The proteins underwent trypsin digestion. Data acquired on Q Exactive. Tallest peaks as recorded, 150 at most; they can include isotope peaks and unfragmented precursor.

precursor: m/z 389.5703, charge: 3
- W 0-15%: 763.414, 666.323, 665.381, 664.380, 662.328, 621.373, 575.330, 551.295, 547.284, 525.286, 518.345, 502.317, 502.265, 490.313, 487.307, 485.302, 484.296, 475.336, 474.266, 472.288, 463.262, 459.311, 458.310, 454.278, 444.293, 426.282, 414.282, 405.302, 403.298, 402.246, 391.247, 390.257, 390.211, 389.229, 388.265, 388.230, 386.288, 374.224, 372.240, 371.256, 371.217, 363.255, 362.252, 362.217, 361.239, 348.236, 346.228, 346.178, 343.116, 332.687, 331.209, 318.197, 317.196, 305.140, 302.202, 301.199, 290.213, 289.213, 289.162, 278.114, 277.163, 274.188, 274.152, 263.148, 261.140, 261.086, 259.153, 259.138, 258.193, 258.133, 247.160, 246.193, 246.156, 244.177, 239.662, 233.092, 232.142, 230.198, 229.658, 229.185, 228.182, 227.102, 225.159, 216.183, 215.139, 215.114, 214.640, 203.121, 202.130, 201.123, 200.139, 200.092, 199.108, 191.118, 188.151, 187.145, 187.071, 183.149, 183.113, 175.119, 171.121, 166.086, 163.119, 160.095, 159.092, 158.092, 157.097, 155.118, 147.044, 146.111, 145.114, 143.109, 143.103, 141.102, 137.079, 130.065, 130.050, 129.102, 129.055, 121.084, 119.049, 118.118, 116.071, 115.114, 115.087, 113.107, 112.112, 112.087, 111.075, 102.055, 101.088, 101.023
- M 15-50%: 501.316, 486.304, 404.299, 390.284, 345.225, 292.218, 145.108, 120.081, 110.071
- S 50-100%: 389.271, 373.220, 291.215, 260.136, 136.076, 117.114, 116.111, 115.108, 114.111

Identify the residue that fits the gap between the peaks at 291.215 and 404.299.
That is a gap of 113.084, so it matches leucine or isoleucine (L/I) (residue mass 113.084).

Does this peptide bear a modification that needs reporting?
Yes, this peptide has an iTRAQ 4-plex tag on the N-terminus and an iTRAQ 4-plex tag on K7.

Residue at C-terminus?
Lysine, written K.

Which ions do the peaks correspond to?
y1 291.22
y2 404.30
y3 518.35
b1 260.14
b2 373.22
b3 486.30
b5 763.41
y1-NH3 274.19
y2-H2O 386.29
y3-NH3 501.32
y4-NH3 664.38
a1 232.14
a2 345.23
a3 458.31
YN internal 278.11
Imm-Y 136.08
cleaved tag 145.11
tag reporter 114.11
tag reporter 115.11
tag reporter 115.11
tag reporter 116.11
tag reporter 117.11
tag reporter+i 118.12
Imm-Y+i 137.08
cleaved tag+i 146.11
b1+i 261.14
y1+i 292.22
a2+i 346.23
b2+i 374.22
y2+i 405.30
a3+i 459.31
b3+i 487.31
y3-NH3+i 502.32
y4-NH3+i 665.38

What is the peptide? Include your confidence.
[+144.1021]-DIIYNIK[+144.1021]
Probability: 95%
Close rivals: none

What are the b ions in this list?
b1, b2, b3 and b5.

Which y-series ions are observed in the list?
y1, y2 and y3.

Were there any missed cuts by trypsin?
None present.

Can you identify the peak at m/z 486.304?
The signal at m/z 486.304 is annotated b3: the first 3 residues (DII), charge 1+.